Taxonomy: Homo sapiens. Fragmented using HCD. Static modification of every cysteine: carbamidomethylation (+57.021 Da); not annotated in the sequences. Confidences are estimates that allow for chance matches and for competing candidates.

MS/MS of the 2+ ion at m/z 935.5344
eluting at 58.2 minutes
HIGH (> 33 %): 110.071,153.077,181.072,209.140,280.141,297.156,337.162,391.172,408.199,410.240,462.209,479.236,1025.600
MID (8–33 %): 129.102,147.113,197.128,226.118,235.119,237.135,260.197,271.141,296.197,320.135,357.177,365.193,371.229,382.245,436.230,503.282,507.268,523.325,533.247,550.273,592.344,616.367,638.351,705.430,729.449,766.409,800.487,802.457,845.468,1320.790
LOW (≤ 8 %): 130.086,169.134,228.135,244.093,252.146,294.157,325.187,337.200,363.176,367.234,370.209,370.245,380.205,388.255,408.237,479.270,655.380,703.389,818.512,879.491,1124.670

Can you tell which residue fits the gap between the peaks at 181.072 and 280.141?
Gap: 99.069 | Match: valine (V) | Residue mass: 99.068

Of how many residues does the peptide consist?
The peptide has 18 residues.

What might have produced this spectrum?
1. (carb)-HVGAAAPVVPQALIDQLK (confidence 99%)

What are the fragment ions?
immonium H = 110.071, y1-H2O = 129.102, y1-NH3 = 130.086, y1 = 147.113, a1 = 153.077, int PV-CO = 169.134, b1 = 181.072, int PV = 197.128, int PQ = 226.118, int VGA = 228.135, int DQ = 244.093, a2 = 252.146, y2 = 260.197, int GAAA = 271.141, b2 = 280.141, int PVV = 296.197, int PQA = 297.156, int VPQ = 325.187, b3 = 337.162, int IDQ = 357.177, int APVV = 367.234, y3-H2O = 370.245, y3-NH3 = 371.229, a4 = 380.205, y3 = 388.255, b4 = 408.199, int PQAL = 410.240, b5 = 479.236, y4 = 503.282, int PQALI = 523.325, b6 = 550.273, int PVVPQA = 592.344, y5 = 616.367, int PQALID = 638.351, y6 = 729.449, y7 = 800.487, b9 = 845.468, y9 = 1025.600, y10 = 1124.670, y12 = 1320.790